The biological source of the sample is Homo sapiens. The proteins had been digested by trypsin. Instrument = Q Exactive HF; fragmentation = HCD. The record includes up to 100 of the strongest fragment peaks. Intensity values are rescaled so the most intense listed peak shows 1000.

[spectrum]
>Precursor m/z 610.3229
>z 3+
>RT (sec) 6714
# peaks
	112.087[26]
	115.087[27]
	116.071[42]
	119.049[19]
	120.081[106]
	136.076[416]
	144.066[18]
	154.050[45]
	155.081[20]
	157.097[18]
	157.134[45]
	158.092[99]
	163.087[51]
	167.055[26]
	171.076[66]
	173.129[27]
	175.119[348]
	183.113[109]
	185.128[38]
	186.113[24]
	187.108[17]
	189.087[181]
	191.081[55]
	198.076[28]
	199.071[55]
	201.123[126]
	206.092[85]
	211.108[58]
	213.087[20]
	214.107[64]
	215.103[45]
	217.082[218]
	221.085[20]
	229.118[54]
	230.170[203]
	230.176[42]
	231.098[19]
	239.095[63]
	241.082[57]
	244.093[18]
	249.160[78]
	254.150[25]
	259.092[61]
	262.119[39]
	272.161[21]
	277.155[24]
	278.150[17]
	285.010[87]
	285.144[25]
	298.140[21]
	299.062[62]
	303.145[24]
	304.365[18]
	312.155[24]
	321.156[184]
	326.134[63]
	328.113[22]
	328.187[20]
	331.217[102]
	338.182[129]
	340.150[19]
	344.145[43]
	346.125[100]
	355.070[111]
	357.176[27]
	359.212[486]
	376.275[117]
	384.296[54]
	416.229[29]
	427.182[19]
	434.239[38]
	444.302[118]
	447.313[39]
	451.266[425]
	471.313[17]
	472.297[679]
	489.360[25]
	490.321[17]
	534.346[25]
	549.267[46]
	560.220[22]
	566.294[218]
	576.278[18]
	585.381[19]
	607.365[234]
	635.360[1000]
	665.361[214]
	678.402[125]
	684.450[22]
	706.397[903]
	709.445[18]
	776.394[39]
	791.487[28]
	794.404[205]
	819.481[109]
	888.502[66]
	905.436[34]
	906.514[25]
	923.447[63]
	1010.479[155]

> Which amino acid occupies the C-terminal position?
That is arginine (R).

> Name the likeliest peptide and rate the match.
- (+229.16)-ELYAISEEVDLYR [99%]

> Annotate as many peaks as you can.
175.119 (y1) | 338.182 (y2) | 451.266 (y3) | 566.294 (y4) | 665.361 (y5) | 794.404 (y6) | 923.447 (y7) | 1010.479 (y8) | 359.212 (b1) | 472.297 (b2) | 635.360 (b3) | 706.397 (b4) | 819.481 (b5) | 906.514 (b6) | 158.092 (y1-NH3) | 321.156 (y2-NH3) | 434.239 (y3-NH3) | 549.267 (y4-NH3) | 776.394 (y6-H2O) | 905.436 (y7-H2O) | 888.502 (b6-H2O) | 331.217 (a1) | 444.302 (a2) | 607.365 (a3) | 678.402 (a4) | 791.487 (a5) | 157.134 (internal-AI-CO) | 173.129 (internal-IS-CO) | 183.113 (internal-IS-H2O) | 185.128 (internal-AI) | 187.108 (internal-VD-CO) | 189.087 (internal-SE-CO) | 199.071 (internal-SE-H2O) | 201.123 (internal-IS) | 211.108 (internal-EV-H2O) | 215.103 (internal-VD) | 217.082 (internal-SE) | 229.118 (internal-EV) | 231.098 (internal-EE-CO) | 241.082 (internal-EE-H2O) | 249.160 (internal-LY-CO) | 254.150 (internal-AIS-H2O) | 259.092 (internal-EE) | 272.161 (internal-AIS) | 277.155 (internal-LY) | 326.134 (internal-EVD-H2O) | 328.113 (internal-SEE-H2O) | 328.187 (internal-VDL) | 344.145 (internal-EVD) | 346.125 (internal-SEE) | 112.087 (imm R-NH3) | 136.076 (imm Y) | 230.170 (cleaved tag)

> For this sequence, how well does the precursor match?
Compared with the calculated m/z (610.3225), the error amounts to +0.6 ppm.

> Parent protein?
Protein FAM83F (FAM83F, Q8NEG4), residues 290 to 302.

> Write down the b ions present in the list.
b1, b2, b3, b4, b5 and b6.

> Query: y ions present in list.
y1, y2, y3, y4, y5, y6, y7 and y8.